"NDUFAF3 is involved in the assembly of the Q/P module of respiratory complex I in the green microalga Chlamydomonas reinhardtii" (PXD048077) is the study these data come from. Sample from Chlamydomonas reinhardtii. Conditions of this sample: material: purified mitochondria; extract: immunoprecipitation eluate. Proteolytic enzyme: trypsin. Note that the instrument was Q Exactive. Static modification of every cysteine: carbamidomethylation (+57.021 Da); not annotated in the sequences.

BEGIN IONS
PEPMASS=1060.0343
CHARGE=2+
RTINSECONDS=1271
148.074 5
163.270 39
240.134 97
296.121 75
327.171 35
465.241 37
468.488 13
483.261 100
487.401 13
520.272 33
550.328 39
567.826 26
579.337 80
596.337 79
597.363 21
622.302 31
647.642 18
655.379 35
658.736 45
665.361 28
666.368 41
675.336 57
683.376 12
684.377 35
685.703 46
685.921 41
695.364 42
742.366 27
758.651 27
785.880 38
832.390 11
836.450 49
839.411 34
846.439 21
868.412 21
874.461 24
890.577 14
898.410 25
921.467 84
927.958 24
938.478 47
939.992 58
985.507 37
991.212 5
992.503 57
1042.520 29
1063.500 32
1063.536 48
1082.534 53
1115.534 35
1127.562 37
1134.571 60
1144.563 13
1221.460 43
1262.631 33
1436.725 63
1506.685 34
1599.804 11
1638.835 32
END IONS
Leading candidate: AATPAAISSSQAAASTAAASGSAAK
Conf.: 0.90
Other possibilities: none close
Modified residues: none
Calculated mass: 2118.0553 Da
Precursor error: -0.6 ppm
Explained intensity: 46%
Neutral mass: 2118.054 Da
Peak labels:
240.134  int PAA
465.241  b_6-H2O
483.261  b_6
520.272  y_6
596.337  b_7
655.379  a_8
665.361  b_8-H2O
675.336  y_16++
683.376  b_8
839.411  b_10-H2O
921.467  y_11
938.478  y_22++
985.507  b_11
992.503  y_12
1063.536  y_13
1127.562  b_13
1134.571  y_14
1262.631  y_15
1436.725  y_17
1506.685  y_18-NH3
1599.804  b_19